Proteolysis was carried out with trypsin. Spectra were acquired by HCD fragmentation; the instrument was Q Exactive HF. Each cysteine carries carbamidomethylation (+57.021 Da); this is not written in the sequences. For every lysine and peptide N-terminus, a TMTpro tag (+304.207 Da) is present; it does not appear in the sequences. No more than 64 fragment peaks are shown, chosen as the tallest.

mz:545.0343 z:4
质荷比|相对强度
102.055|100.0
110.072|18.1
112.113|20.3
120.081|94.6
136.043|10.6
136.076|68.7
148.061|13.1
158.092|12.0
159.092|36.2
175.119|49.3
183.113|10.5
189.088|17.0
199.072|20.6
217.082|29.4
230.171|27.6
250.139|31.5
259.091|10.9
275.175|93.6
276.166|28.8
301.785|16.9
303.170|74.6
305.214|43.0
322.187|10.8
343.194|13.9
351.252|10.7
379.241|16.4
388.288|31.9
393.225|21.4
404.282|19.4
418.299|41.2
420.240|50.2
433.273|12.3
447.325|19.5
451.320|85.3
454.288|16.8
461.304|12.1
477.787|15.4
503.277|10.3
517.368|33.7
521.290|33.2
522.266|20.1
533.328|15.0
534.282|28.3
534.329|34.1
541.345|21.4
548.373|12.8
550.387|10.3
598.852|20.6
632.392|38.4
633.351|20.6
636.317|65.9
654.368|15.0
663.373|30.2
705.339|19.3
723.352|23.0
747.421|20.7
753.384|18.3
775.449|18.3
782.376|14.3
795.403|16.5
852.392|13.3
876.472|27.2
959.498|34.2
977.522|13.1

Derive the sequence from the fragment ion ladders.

The precursor at m/z 545.0343 with charge 4+ has a neutral mass of 2176.108 Da.

y ions, from the C-terminus, starting at water plus a proton (19.018):
y1 175.119: +156.101 = R
y2 322.187: +147.068 = F
y3 393.225: +71.038 = A
y4 522.266: +129.041 = E
Intact peptide (MH+) less the final y ion: 1654.85 = a stretch of undetermined residues

b ions: N-terminus first, starting mass one proton (1.007):
b1 420.240: +419.233 = D with the terminal +304.21
b2 521.290: +101.050 = T
b3 636.317: +115.027 = D
b4 723.352: +87.035 = S
b5 852.392: +129.040 = E

From b 852.392, y 522.266 and the neutral mass: 803.46 = a stretch of undetermined residues

From these steps alone: DTDSE{803.46}EAFR.

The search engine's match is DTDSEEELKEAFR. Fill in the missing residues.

The gap of 803.46 is EELK(tmtpro), calculated 803.471.
Calculated mass 2176.114 Da; observed 2176.108 Da.

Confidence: secure, 99%
Ions assigned: 102.055 is immonium E, 120.081 is immonium F, 158.092 is y1-17, 175.119 is y1, 305.214 is tag ion, 322.187 is y2, 393.225 is y3, 420.240 is b1, 477.787 is y5^2, 503.277 is b2-18, 521.290 is b2, 522.266 is y4, 534.329 is y6^2, 598.852 is y7^2, 636.317 is b3, 654.368 is y8-18^2, 663.373 is y8^2, 705.339 is b4-18, 723.352 is b4, 852.392 is b5